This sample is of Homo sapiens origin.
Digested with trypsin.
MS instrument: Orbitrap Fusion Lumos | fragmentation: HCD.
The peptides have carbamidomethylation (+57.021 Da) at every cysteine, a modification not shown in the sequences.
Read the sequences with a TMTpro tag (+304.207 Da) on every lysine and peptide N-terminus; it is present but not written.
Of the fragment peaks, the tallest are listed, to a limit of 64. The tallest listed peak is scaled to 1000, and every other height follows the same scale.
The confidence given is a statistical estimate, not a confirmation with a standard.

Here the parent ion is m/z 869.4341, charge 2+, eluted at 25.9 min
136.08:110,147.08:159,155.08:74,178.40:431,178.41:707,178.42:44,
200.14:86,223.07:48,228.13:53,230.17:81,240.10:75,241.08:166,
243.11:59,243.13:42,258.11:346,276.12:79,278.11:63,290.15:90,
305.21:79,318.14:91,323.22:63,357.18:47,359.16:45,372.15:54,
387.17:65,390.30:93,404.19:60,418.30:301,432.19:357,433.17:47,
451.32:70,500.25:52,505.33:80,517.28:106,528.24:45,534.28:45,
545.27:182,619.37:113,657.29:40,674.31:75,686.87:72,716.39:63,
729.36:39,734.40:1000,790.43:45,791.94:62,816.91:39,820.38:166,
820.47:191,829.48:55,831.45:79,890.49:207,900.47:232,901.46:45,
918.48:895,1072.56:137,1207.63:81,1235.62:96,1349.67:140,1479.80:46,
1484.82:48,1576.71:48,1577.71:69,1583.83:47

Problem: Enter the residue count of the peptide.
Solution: 13 residues long.

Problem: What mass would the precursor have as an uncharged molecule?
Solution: Multiplying (m/z − 1.00728) by 2 gives a neutral mass of 1736.854 Da.

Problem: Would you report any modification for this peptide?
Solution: Modifications to report: none.

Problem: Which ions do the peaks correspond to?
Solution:
b4 734.40
b6 918.48
PGYN internal 432.19
y2-H2O 258.11
b1 418.30
b6-H2O 900.47
a6 890.49
PGYNI internal 545.27
y7 820.38
y1 147.08
b10 1349.67
b8 1072.56
b3 619.37
Imm-Y 136.08
b9 1235.62
a1 390.30
PGY internal 318.14
NI-CO internal 200.14
a9 1207.63
b2 505.33
tag ion 305.21
y2 276.12
b5 831.45
PGYNIE internal 674.31
PG internal 155.08
YN internal 278.11
b4-H2O 716.39
NI internal 228.13
NIE internal 357.18
b6-NH3 901.46
IE internal 243.13

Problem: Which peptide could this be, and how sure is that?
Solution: ISNDPSPGYNIEQ
Confidence: very high, 99%

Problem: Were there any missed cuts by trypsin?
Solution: No site was missed.

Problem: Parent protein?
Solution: tRNA N6-adenosine threonylcarbamoyltransferase (OSGEP, Q9NPF4), residues 170 to 182.